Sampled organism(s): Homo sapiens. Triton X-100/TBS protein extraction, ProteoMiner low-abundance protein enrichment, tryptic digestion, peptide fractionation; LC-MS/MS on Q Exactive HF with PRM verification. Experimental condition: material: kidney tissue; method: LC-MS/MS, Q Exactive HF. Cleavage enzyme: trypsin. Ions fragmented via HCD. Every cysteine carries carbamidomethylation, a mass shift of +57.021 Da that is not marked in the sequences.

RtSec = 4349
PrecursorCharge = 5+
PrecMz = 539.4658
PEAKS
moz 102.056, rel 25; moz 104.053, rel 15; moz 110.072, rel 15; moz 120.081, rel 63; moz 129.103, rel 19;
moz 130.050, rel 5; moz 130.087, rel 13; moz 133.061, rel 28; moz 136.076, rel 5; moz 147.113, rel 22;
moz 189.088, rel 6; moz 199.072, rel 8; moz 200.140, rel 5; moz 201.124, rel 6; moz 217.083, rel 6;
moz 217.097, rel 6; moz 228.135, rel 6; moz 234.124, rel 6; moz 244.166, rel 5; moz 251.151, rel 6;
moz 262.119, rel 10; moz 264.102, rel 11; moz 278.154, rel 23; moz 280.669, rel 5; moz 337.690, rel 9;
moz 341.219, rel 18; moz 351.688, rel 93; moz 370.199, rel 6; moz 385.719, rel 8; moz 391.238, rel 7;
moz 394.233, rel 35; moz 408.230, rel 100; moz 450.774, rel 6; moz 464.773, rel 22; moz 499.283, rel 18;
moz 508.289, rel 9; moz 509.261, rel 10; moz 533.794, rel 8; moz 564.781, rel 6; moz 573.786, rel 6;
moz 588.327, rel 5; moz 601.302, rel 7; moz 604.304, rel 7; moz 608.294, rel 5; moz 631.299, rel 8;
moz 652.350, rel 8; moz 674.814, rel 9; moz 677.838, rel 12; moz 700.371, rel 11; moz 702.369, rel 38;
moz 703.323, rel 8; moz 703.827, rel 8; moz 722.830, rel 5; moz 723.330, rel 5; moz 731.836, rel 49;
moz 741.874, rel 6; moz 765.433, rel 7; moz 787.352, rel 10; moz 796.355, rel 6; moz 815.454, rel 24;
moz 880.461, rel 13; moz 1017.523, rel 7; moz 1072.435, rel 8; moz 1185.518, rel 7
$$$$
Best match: HLHSLNLLSSEGGSDEHDINFLMK (0.99)
Calculated monoisotopic mass: 2692.2915 Da
Species: Homo sapiens
Matched peaks: 102.056 [imm E] | 104.053 [imm M] | 110.072 [imm H] | 120.081 [imm F] | 129.103 [y1-H2O] | 130.087 [y1-NH3] | 147.113 [y1] | 189.088 [int(SE-CO)] | 199.072 [int(SE-H2O)] | 200.140 [int(LN-CO)] | 201.124 [int(SL)] | 217.083 [int(SE)] | 228.135 [int(LN)] | 234.124 [int(NF-CO)] | 251.151 [b2] | 262.119 [int(NF)] | 278.154 [y2] | 341.219 [int(LNL)] | 351.688 [b6^2+] | 370.199 [b3-H2O] | 391.238 [y3] | 408.230 [b7^2+] | 464.773 [b8^2+] | 499.283 [b9-H2O^2+] | 508.289 [b9^2+] | 509.261 [y8^2+] | 564.781 [y9-H2O^2+] | 573.786 [y9^2+] | 588.327 [b5] | 631.299 [y10^2+] | 652.350 [y5] | 674.814 [y11^2+] | 702.369 [b6] | 703.323 [y12^2+] | 703.827 [y12^2+ isotope] | 722.830 [y13-H2O^2+] | 723.330 [y13-NH3^2+] | 731.836 [y13^2+] | 765.433 [y6] | 787.352 [y14-H2O^2+] | 796.355 [y14^2+] | 815.454 [b7] | 880.461 [y7] | 1017.523 [y8]